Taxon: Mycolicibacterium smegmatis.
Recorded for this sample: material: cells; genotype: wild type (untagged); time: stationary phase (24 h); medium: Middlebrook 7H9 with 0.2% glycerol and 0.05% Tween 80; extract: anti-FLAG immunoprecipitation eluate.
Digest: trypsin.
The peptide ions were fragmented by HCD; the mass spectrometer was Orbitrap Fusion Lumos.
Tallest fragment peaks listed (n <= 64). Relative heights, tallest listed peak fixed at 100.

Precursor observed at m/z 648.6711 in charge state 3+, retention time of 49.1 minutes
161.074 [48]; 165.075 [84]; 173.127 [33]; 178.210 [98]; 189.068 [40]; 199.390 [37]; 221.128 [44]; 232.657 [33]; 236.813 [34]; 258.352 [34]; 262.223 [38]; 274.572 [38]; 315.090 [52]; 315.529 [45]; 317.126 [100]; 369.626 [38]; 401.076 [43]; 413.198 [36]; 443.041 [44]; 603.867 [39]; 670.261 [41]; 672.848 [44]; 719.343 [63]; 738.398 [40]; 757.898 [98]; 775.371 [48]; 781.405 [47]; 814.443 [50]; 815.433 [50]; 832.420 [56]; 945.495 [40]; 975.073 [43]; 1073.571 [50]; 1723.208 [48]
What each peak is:
m/z 719.34: y(7)
m/z 832.42: y(8) +L
m/z 1073.57: y(10) +QL
m/z 672.85: y(13) 2+ +DGV
m/z 757.90: y(15) 2+ +GL
m/z 814.44: y(16) 2+ +I
m/z 189.07: b(2) +GM
m/z 317.13: b(3) +Q
m/z 161.07: a(2)
Peptide matches: {"GMQIGLDGVQLLGGHGYTK": "90%"}
PTMs: none
Chemical formula: C85H138N24O26S
Calculated mass: 1942.9935 Da
Matched intensity: 33%
Bonds covered: 7 of 18
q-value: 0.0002
Measured neutral mass: 1942.991 Da
Residues whose order the peaks leave open: G1-M2, G5-L6, D7-V9, Q10-L11, G13-K19